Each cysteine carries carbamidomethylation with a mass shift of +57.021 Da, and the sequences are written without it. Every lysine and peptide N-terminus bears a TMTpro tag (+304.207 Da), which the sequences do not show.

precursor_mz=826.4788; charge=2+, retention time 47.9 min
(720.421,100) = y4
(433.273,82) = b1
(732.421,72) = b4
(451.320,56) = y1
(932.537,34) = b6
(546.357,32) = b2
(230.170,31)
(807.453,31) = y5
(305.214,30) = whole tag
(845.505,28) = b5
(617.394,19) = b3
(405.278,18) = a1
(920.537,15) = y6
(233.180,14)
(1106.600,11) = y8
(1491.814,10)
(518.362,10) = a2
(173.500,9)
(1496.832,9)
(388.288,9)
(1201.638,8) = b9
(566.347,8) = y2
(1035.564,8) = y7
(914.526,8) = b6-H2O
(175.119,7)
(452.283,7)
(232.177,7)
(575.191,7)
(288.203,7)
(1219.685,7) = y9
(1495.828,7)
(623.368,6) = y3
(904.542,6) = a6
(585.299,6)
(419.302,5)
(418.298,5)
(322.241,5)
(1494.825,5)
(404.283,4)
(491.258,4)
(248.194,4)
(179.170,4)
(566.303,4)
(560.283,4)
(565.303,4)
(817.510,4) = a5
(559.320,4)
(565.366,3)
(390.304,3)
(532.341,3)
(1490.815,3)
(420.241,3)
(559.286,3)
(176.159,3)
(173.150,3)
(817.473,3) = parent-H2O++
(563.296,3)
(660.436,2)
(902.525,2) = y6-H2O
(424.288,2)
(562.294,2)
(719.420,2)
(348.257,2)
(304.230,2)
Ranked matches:
1. QIADLSPGDK | 99%
Modifications: only the fixed ones
Theoretical neutral mass: 1650.9438 Da
Matched intensity: 73%
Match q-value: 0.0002

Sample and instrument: Organism(s): Rattus norvegicus. The proteins were cleaved with trypsin. The fragmentation method was HCD, and the measurements were made on Orbitrap Fusion.